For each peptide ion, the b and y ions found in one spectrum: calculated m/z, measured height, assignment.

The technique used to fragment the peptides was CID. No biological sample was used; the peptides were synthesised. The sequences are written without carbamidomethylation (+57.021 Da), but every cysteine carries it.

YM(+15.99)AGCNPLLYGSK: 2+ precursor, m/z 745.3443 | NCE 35
291.166 14.0% <y3>
311.106 17.0% <b2>
382.143 7.0% <b3>
439.165 3.0% <b4>
454.230 36.0% <y4>
567.314 16.0% <y5>
590.295 3.0% <y11^2>
599.195 5.0% <b5>
663.813 10.0% <y12^2>
680.398 2.0% <y6>
713.238 65.0% <b6>
777.451 35.0% <y7>
891.493 20.0% <y8>
923.375 11.0% <b8>
1036.459 21.0% <b9>
1051.524 14.0% <y9>
1108.546 38.0% <y10>
1179.583 100.0% <y11>
1199.522 20.0% <b10>
1256.544 2.0% <b11>
1343.576 2.0% <b12>

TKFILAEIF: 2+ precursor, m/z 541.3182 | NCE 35
166.086 24.7% <y1>
230.150 14.0% <b2>
279.170 61.3% <y2>
377.218 5.4% <b3>
402.237 9.7% <b7^2>
408.213 37.6% <y3>
458.779 43.0% <b8^2>
479.250 72.0% <y4>
490.302 77.4% <b4>
592.334 62.4% <y5>
603.386 100.0% <b5>
674.424 90.3% <b6>
705.418 5.4% <y6>
803.466 86.0% <b7>
852.487 30.1% <y7>
916.550 90.3% <b8>

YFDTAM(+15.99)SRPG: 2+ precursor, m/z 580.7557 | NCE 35
173.092 16.0% <y2>
311.139 27.0% <b2>
329.193 9.0% <y3>
416.225 26.0% <y4>
426.166 24.0% <b3>
494.713 28.0% <b8^2>
499.224 9.0% <y9^2>
527.214 14.0% <b4>
543.240 8.0% <b9^2>
563.261 37.0% <y5>
598.251 10.0% <b5>
634.298 24.0% <y6>
735.345 27.0% <y7>
745.286 12.0% <b6>
832.318 10.0% <b7>
850.372 100.0% <y8>
988.419 91.0% <b8>
997.441 3.0% <y9>

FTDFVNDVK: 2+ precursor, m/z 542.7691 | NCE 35
246.181 14.0% <y2>
249.123 27.0% <b2>
361.208 3.0% <y3>
364.150 10.0% <b3>
475.251 22.0% <y4>
511.219 10.0% <b4>
574.320 26.0% <y5>
610.287 8.0% <b5>
721.388 19.0% <y6>
724.330 1.0% <b6>
836.415 100.0% <y7>
839.357 12.0% <b7>
937.463 11.0% <y8>
938.425 8.0% <b8>

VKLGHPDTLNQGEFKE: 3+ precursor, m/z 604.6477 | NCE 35
228.171 4.0% <b2>
276.155 10.0% <y2>
341.255 2.0% <b3>
369.177 1.0% <y6^2>
374.211 3.0% <b7^2>
398.276 1.0% <b4>
423.224 11.0% <y3>
424.735 4.0% <b8^2>
426.198 3.0% <y7^2>
481.277 12.0% <b9^2>
482.740 4.0% <y8^2>
533.264 5.0% <y9^2>
535.335 26.0% <b5>
538.298 14.0% <b10^2>
552.266 5.0% <y4>
590.778 3.0% <y10^2>
609.288 7.0% <y5>
630.838 7.0% <b12^2>
632.388 3.0% <b6>
639.304 18.0% <y11^2>
695.360 29.0% <b13^2>
707.833 8.0% <y12^2>
736.344 13.0% <y13^2>
737.346 6.0% <y6>
747.415 4.0% <b7>
768.894 33.0% <b14^2>
792.886 100.0% <y14^2>
832.941 31.0% <b15^2>
848.462 4.0% <b8>
851.389 11.0% <y7>
856.934 6.0% <y15^2>
961.547 4.0% <b9>
964.473 3.0% <y8>
1065.521 5.0% <y9>
1075.589 2.0% <b10>
1277.601 5.0% <y11>

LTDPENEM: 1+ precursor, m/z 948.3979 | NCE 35
393.144 1.0% <y3>
522.186 1.0% <y4>
556.261 8.0% <b5>
619.239 71.0% <y5>
670.304 20.0% <b6>
734.266 24.0% <y6>
799.347 100.0% <b7>
835.314 2.0% <y7>

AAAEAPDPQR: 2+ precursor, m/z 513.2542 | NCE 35
175.119 1.0% <y1>
214.119 5.0% <b3>
306.659 2.0% <y5^2>
342.177 3.0% <y6^2>
343.161 11.0% <b4>
400.230 14.0% <y3>
406.698 1.0% <y7^2>
414.198 40.0% <b5>
442.217 21.0% <y8^2>
477.736 2.0% <y9^2>
612.310 100.0% <y5>
626.278 5.0% <b7>
683.347 28.0% <y6>
812.390 8.0% <y7>
851.389 2.0% <b9>
883.427 5.0% <y8>

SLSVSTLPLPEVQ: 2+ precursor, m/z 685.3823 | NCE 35
246.145 4.0% <y2>
387.224 4.0% <b4>
472.240 100.0% <y4>
474.256 2.0% <b5>
575.304 14.0% <b6>
585.324 3.0% <y5>
785.440 1.0% <b8>
795.461 39.0% <y7>
896.509 5.0% <y8>
898.524 38.0% <b9>
983.541 20.0% <y9>
1082.609 1.0% <y10>
1124.620 6.0% <b11>
1223.688 9.0% <b12>

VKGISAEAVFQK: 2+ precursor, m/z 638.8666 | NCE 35
228.171 7.0% <b2>
275.171 2.0% <y2>
285.192 1.0% <b3>
398.276 5.0% <b4>
422.240 14.0% <y3>
440.232 1.0% <y8^2>
485.308 4.0% <b5>
501.785 1.0% <b10^2>
521.308 5.0% <y4>
525.285 2.0% <y10^2>
556.345 5.0% <b6>
565.814 1.0% <b11^2>
589.332 44.0% <y11^2>
592.345 11.0% <y5>
685.388 6.0% <b7>
721.388 10.0% <y6>
756.425 6.0% <b8>
792.425 16.0% <y7>
855.493 15.0% <b9>
879.457 69.0% <y8>
992.541 8.0% <y9>
1002.562 7.0% <b10>
1049.563 100.0% <y10>
1130.620 7.0% <b11>